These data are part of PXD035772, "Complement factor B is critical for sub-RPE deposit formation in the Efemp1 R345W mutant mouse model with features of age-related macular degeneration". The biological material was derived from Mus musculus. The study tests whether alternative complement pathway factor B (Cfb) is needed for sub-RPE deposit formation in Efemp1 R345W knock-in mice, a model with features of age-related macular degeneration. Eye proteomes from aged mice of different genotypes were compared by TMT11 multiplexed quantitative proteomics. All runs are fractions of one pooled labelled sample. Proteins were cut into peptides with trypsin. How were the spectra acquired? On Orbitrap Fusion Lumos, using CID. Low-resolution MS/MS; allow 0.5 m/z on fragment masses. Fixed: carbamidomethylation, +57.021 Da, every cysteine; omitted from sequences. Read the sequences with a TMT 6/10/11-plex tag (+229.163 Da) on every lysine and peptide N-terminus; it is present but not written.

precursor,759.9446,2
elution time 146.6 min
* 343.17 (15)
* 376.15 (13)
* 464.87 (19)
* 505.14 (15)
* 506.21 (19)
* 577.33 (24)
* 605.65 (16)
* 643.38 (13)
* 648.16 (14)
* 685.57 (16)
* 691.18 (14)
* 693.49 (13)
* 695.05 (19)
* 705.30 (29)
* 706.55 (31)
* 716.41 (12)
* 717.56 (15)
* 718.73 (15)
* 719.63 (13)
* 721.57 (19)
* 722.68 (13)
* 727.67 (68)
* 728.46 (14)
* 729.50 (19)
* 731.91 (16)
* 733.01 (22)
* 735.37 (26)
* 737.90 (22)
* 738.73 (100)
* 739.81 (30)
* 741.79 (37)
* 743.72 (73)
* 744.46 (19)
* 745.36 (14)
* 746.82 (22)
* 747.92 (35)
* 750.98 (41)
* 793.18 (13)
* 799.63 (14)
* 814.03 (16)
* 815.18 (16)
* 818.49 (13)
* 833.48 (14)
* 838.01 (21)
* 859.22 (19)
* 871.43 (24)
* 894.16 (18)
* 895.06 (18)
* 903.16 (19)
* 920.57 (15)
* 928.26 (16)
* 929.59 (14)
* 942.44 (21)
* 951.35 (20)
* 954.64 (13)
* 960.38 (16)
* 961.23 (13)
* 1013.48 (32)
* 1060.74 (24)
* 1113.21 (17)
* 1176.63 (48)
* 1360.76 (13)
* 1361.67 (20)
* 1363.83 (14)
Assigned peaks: y9 (871.43), y10 +A (942.44), y11 +A (1013.48), y12 +Y (1176.63), b1 +L (343.17), b2 +Y (506.21), b3 +A (577.33), b5 +AG (705.30), b7 +AG (833.48), p-H2O 2+ (750.98)
Possible sequences:
1. LYAAGAGVLVAER - high, 99%
Calculated mass: 1517.8769 Da
Share of listed intensity explained: 19%
Cleavages seen: 6 of 12
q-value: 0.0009
Taxon: Mus musculus
Order not shown by the fragments: A6-G7, V8-R13